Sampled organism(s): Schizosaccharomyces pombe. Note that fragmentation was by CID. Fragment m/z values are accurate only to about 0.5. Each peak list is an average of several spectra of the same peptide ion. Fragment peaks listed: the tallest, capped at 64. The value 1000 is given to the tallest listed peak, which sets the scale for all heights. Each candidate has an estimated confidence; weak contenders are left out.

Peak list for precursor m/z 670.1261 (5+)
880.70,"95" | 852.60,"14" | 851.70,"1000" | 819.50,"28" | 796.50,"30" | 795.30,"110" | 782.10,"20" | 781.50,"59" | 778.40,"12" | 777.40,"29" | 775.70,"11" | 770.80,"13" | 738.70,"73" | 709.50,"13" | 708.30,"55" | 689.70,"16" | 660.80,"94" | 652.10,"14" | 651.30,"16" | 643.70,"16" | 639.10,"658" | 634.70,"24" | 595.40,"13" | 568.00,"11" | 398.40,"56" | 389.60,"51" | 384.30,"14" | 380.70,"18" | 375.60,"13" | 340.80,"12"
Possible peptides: {"IHDDNLSPLEFDSLYTSYYHSHPILVDR": "90%"}
Molecular formula: C152H220N38O48; Explained intensity: 55%; Bonds covered: 3 of 27; Order not fixed by the main ion series: I1-L6, P8-L9, E10-R28
Peak labels: [(398.40, "b7(2+)"), (708.30, "b6"), (777.40, "b7-18"), (778.40, "b7-18 isotope"), (781.50, "y19(3+)"), (795.30, "b7"), (851.70, "y21(3+)"), (880.70, "b15(2+) or y22(3+)")]